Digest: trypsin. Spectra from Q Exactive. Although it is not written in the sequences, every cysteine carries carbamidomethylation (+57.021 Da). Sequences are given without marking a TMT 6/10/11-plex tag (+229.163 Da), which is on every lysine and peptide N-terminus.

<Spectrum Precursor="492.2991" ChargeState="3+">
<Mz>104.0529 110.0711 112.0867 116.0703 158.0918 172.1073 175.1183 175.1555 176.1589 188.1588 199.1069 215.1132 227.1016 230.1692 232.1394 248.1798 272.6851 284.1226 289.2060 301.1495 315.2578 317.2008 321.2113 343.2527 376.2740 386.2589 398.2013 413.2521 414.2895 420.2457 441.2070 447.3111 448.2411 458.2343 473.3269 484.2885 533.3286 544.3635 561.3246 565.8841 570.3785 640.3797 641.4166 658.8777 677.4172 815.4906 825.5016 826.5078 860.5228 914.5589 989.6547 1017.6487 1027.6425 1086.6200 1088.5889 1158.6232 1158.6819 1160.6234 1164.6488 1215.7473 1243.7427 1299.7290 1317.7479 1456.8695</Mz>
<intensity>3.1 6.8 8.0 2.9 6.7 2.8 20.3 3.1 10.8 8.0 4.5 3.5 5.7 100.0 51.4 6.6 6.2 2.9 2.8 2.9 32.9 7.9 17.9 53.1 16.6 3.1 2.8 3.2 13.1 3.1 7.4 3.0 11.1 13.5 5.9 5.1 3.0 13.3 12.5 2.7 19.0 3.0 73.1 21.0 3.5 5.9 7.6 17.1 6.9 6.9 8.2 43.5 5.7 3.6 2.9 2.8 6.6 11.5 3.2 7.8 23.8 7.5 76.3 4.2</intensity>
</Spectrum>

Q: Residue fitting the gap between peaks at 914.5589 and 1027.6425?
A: Measured gap 113.0836 versus residue mass 113.0841: a match to leucine or isoleucine (L/I).

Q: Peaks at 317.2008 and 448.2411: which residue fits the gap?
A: The match is methionine (M): gap 131.0403, residue mass 131.0405.

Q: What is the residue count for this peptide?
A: 9 amino acid residues.

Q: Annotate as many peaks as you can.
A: 175.1183 is y1 +R, 232.1394 is y2 +G, 458.2343 is y4 +PE, 815.4906 is y5 +K, 914.5589 is y6 +V, 1027.6425 is y7 +I, 1158.6819 is y8 +M, 317.2008 is b1 +S, 448.2411 is b2 +M, 561.3246 is b3 +I, 1017.6487 is b5 +VK, 1243.7427 is b7 +PE, 158.0918 is y1-NH3, 215.1132 is y2-NH3, 441.2070 is y4-NH3, 289.2060 is a1, 420.2457 is a2, 533.3286 is a3, 989.6547 is a5, 1215.7473 is a7, 284.1226 is internal-PEG, 104.0529 is M immonium, 112.0867 is R-NH3 immonium, 230.1692 is intact tag

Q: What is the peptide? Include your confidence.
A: SMIVKPEGR
Estimated confidence: 99%